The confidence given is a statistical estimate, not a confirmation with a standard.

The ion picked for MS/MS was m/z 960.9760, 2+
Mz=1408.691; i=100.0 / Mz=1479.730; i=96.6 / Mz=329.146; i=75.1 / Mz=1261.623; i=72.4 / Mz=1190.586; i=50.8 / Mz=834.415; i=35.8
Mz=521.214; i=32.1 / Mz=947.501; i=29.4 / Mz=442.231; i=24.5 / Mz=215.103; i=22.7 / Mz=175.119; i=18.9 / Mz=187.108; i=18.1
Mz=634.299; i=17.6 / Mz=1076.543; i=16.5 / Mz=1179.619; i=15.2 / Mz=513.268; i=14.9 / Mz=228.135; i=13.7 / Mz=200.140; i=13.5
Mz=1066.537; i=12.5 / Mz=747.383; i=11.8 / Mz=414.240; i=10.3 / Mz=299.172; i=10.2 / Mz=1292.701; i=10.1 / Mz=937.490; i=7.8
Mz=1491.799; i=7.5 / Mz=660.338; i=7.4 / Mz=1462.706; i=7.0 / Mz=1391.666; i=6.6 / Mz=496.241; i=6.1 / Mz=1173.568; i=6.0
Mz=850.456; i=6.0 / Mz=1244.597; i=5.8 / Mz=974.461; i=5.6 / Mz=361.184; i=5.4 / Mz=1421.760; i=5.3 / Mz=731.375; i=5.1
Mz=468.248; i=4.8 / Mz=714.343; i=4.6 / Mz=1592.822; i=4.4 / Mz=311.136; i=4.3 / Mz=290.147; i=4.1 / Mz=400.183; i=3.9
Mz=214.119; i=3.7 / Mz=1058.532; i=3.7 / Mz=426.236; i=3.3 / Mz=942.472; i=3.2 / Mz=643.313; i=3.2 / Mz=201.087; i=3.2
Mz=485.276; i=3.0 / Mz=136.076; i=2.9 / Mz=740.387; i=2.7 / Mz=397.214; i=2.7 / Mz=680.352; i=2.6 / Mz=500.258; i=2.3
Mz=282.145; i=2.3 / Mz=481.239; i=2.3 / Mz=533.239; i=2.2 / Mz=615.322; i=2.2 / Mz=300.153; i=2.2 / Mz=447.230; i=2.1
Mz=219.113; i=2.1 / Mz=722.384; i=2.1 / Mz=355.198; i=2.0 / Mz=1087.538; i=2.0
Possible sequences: {"DVNIAFANELSLIC[+57.0215]ADR": 0.99}
Modified residues: carbamidomethylation on C14 | Monoisotopic mass: 1919.9411 Da | Error: -1.9 ppm | Matched intensity: 87% | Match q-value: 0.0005 | From protein: UDP-N-acetyl-D-mannosamine dehydrogenase (wecC, A0A7H8UAI8) | Location: 220-236 | Species: Enterobacter cloacae | Measured neutral mass: 1919.937 Da | Order taken from the database: D1-V2
Peak identities: {"175.119": "y1", "187.108": "a2", "200.140": "int. NI-CO", "214.119": "int. VN", "215.103": "b2", "219.113": "int. AF", "228.135": "int. NI", "290.147": "y2", "299.172": "int. NIA", "311.136": "b3-H2O", "329.146": "b3", "361.184": "y3", "414.240": "a4", "442.231": "b4", "485.276": "a5", "496.241": "b5-NH3", "513.268": "b5", "521.214": "y4", "634.299": "y5", "643.313": "b6-NH3", "660.338": "b6", "714.343": "b7-NH3", "731.375": "b7", "747.383": "y6", "834.415": "y7", "947.501": "y8", "974.461": "b9", "1058.532": "y9-H2O", "1076.543": "y9", "1087.538": "b10", "1173.568": "y10-NH3", "1190.586": "y10", "1244.597": "y11-NH3", "1261.623": "y11", "1391.666": "y12-NH3", "1408.691": "y12", "1462.706": "y13-NH3", "1479.730": "y13", "1592.822": "y14"}

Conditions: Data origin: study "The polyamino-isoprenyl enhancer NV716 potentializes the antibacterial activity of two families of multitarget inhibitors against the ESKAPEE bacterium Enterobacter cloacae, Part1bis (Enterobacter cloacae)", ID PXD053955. Sample source (organism): Enterobacter cloacae. The sample: strain: ATCC 23355; material: cell lysate; extract: streptavidin enrichment of click-labelled proteins. Proteins were cut into peptides with trypsin. Acquisition instrument: Q Exactive Plus. Fragment m/z values are singly charged equivalents where a charge could be assigned, and as recorded otherwise.